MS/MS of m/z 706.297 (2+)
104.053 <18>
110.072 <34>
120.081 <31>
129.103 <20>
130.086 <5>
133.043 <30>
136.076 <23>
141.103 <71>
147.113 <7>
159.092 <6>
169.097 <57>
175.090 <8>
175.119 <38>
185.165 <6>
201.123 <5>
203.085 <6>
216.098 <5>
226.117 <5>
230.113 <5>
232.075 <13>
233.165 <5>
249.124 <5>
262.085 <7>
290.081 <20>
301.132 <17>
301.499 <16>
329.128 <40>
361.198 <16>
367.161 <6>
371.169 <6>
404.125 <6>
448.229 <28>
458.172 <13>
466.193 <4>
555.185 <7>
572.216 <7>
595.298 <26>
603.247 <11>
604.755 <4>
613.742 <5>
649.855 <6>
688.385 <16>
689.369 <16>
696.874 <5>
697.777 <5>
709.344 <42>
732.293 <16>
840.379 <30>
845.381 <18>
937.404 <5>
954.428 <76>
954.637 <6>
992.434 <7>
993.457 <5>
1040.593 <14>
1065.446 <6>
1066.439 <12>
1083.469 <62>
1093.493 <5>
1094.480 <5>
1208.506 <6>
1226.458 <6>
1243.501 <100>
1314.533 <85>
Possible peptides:
1. PAC(cam)ENMNFSWR, very high, 99%
Chemical formula: C60H86N18O18S2 | Theoretical neutral mass: 1410.5809 Da | Matched intensity: 74% | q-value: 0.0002 | Protein's organism: Gallus gallus | Termini: one end was not made by the enzyme
What each peak is:
104.053 <18> "imm M"
110.072 <34> "?"
120.081 <31> "imm F"
129.103 <20> "?"
130.086 <5> "?"
133.043 <30> "imm C(cam)"
136.076 <23> "?"
141.103 <71> "a2"
147.113 <7> "?"
159.092 <6> "imm W"
169.097 <57> "b2"
175.090 <8> "?"
175.119 <38> "y1"
185.165 <6> "?"
201.123 <5> "?"
203.085 <6> "?"
216.098 <5> "?"
226.117 <5> "?"
230.113 <5> "?"
232.075 <13> "internal AC(cam)"
233.165 <5> "?"
249.124 <5> "?"
262.085 <7> "internal C(cam)E-CO"
290.081 <20> "internal C(cam)E"
301.132 <17> "a3"
301.499 <16> "?"
329.128 <40> "b3"
361.198 <16> "y2"
367.161 <6> "?"
371.169 <6> "?"
404.125 <6> "internal C(cam)EN"
448.229 <28> "y3"
458.172 <13> "b4"
466.193 <4> "?"
555.185 <7> "b5-NH3"
572.216 <7> "b5"
595.298 <26> "y4"
603.247 <11> "?"
604.755 <4> "?"
613.742 <5> "y9-NH3(2+)"
649.855 <6> "?"
688.385 <16> "?"
689.369 <16> "?"
696.874 <5> "?"
697.777 <5> "precursor-NH3(2+)"
709.344 <42> "y5"
732.293 <16> "?"
840.379 <30> "y6"
845.381 <18> "?"
937.404 <5> "y7-NH3"
954.428 <76> "y7"
954.637 <6> "?"
992.434 <7> "?"
993.457 <5> "?"
1040.593 <14> "?"
1065.446 <6> "y8-H2O"
1066.439 <12> "y8-NH3"
1083.469 <62> "y8"
1093.493 <5> "?"
1094.480 <5> "?"
1208.506 <6> "?"
1226.458 <6> "y9-NH3"
1243.501 <100> "y9"
1314.533 <85> "y10"

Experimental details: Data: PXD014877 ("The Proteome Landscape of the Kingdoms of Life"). Recorded for this sample: organism: Gallus gallus; fraction: high-pH fraction 7. Peptides were generated by digestion with trypsin. Fragmentation by HCD; spectra measured on Q Exactive.